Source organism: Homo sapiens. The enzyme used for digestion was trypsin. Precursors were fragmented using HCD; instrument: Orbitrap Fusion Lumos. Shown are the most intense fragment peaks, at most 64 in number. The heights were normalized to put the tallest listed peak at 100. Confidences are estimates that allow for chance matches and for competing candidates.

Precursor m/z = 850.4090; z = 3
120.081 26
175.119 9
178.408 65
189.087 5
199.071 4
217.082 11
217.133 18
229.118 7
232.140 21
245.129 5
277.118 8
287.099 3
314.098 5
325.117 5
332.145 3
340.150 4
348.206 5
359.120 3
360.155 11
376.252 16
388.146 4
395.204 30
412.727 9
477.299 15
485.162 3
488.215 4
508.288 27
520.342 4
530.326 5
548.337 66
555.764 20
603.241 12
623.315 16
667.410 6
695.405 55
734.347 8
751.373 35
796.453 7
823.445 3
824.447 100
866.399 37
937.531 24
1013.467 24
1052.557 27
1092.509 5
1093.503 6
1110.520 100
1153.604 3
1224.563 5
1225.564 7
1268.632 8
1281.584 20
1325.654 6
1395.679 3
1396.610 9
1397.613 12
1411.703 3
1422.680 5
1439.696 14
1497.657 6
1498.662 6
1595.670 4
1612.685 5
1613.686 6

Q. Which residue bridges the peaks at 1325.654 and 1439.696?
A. Peak-to-peak difference 114.042; matches asparagine (N), residue mass 114.043.

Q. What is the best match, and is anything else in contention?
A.
#1 [TMTpro]-ATAFELDTDGNPFDQDIYGR [high, 99%]

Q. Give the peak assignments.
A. 120.081: immonium F, 175.119: y1+, 189.087: int DT-CO, 199.071: int DT-H2O, 217.082: int DT, 217.133: int PF-CO, 229.118: int LD, 232.140: y2+, 245.129: int PF, 277.118: int FE, 287.099: int DGN, 359.120: int DQD, 360.155: int PFD, 376.252: b1+, 388.146: int TDGN, 395.204: y3+, 477.299: b2+, 488.215: int PFDQ, 508.288: y4+, 520.342: a3+, 530.326: b3-H2O+, 548.337: b3+, 555.764: y9++, 603.241: int PFDQD, 623.315: y5+, 667.410: a4+, 695.405: b4+, 734.347: y6-NH3+, 751.373: y6+, 796.453: a5+, 824.447: b5+, 866.399: y7+, 937.531: b6+, 1013.467: y8+, 1052.557: b7+, 1092.509: y9-H2O+, 1093.503: y9-NH3+, 1110.520: y9+, 1153.604: b8+, 1224.563: y10+, 1225.564: y10+ isotope, 1268.632: b9+, 1281.584: y11+, 1325.654: b10+, 1396.610: y12+, 1397.613: y12+ isotope, 1411.703: a11+, 1422.680: b11-NH3+, 1439.696: b11+, 1497.657: y13+, 1498.662: y13+ isotope, 1595.670: y14-NH3+, 1612.685: y14+, 1613.686: y14+ isotope

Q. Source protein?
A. Serpin H1 (SERPINH1, P50454), residues 354 to 373.

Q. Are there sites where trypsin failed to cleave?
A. Missed cleavages: none.

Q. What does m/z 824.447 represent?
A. m/z: 824.447 | Ion: b5+ | Description: the first 5 residues (ATAFE), charge 1+